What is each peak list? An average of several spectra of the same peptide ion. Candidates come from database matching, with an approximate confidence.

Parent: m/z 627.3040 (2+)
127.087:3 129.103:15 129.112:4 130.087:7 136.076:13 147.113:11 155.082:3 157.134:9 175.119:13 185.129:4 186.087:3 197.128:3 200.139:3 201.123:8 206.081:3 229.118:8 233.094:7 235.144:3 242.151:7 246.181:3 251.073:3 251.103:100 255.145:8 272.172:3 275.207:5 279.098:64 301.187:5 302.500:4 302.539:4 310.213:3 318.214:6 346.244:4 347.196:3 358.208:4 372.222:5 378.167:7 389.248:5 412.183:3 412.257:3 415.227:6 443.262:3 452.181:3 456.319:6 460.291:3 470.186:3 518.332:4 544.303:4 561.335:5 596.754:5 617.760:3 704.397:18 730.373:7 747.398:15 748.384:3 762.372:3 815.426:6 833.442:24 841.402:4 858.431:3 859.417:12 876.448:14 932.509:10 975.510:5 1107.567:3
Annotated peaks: 129.103 is y1-H2O | 130.087 is y1-NH3 | 136.076 is immonium Y | 147.113 is y1 | 201.123 is internal-VE-CO | 229.118 is internal-VE | 251.103 is a2 | 279.098 is b2 | 301.187 is y2-NH3 | 318.214 is y2 | 372.222 is y3-NH3 | 378.167 is b3 | 389.248 is y3 | 415.227 is internal-TAAK(+43.01) | 443.262 is y4-NH3 | 460.291 is y4 | 544.303 is y5-NH3 | 561.335 is y5 | 730.373 is y7-NH3 | 747.398 is y7 | 858.431 is y8-H2O | 859.417 is y8-NH3 | 876.448 is y8 | 975.510 is y9
Assignment: DYVEGETAAK(+43.01)K
Match probability: 99%
Modified residues: carbamylation on K10
Elemental formula: C53H84N14O21
Theoretical neutral mass: 1252.5935 Da
Backbone bonds with an ion: 8 of 10
Organism: Escherichia coli
Residues the ladder does not order: D1-Y2, G5-E6

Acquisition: The sample was taken from Escherichia coli. Fragmentation was done with HCD.